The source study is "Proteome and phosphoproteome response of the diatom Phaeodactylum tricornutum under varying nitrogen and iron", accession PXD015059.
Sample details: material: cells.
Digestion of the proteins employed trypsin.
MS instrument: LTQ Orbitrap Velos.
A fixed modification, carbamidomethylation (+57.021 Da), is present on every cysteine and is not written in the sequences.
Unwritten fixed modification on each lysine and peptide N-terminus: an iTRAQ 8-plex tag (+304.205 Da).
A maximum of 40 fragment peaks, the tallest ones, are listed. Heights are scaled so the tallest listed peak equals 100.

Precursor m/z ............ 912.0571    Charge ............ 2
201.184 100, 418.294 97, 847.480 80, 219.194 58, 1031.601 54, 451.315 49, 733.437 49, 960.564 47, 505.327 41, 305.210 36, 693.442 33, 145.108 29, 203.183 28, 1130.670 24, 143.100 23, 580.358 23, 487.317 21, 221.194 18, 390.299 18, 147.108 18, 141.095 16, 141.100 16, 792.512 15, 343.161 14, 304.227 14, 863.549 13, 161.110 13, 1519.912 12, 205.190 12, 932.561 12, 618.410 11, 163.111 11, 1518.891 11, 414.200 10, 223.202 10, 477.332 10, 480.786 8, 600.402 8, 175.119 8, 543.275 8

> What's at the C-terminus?
Lysine [K].

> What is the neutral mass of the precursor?
1822.100 Da, found by subtracting 1.00728 from the m/z and multiplying the difference by 2.

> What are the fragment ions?
whole tag 305.210 | int. LDN 343.161 | a1+ 390.299 | int. DNLA 414.200 | b1+ 418.294 | y1+ 451.315 | a2+ 477.332 | b2-H2O+ 487.317 | b2+ 505.327 | y2+ 580.358 | b3-H2O+ 600.402 | b3+ 618.410 | y3+ 693.442 | b4+ 733.437 | y4+ 792.512 | b5+ 847.480 | y5+ 863.549 | b6+ 960.564 | b7+ 1031.601 | b8+ 1130.670

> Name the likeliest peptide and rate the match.
LSLDNLAVLEK
P(correct): 99%